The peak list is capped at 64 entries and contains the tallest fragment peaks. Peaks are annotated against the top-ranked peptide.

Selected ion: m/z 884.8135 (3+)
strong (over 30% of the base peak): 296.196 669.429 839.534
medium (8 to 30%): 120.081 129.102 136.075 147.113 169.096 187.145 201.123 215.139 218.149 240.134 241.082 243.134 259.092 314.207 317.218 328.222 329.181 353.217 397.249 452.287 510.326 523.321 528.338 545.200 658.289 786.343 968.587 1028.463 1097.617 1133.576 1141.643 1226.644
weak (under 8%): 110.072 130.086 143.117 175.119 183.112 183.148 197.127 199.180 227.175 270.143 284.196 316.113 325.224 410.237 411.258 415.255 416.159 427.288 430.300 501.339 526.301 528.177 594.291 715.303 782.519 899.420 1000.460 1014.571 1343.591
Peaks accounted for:
m/z 147.11: y1 +K
m/z 218.15: y2 +A
m/z 317.22: y3 +V
m/z 430.30: y4 +L
m/z 501.34: y5 +A
m/z 669.43: y7 +PA
m/z 782.52: y8 +I
m/z 839.53: y9 +G
m/z 1097.62: y11 +EE
m/z 201.12: b2 +VT
m/z 314.21: b3 +I
m/z 427.29: b4 +L
m/z 528.34: b5 +T
m/z 129.10: y1-H2O
m/z 130.09: y1-NH3
m/z 183.11: b2-H2O
m/z 296.20: b3-H2O
m/z 510.33: b5-H2O
m/z 169.10: int PA
m/z 187.15: int TI-CO
m/z 197.13: int TI-H2O
m/z 199.18: int IL-CO
m/z 215.14: int TI
m/z 227.18: int IL
m/z 240.13: int PAA
m/z 241.08: int EE-H2O
m/z 243.13: int EL
m/z 259.09: int EE
m/z 284.20: int ALV
m/z 316.11: int EEG
m/z 328.22: int TIL
m/z 353.22: int IPAA
m/z 416.16: int PGM(+15.99)N
m/z 452.29: int PAALV
m/z 523.32: int PAALVA
m/z 545.20: int PGM(+15.99)NE
m/z 658.29: int PGM(+15.99)NEL
Call: VTILTPGM(+15.99)NELGALEEEGIPAALVAK (confidence 0.65); else VTILTP(+15.99)GMNELGALEEEGIPAALVAK (confidence 0.35)
Neutral mass: 2651.419 Da

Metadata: The peptides result from digestion with trypsin. Peptides were fragmented with HCD and the spectra were recorded on Q Exactive.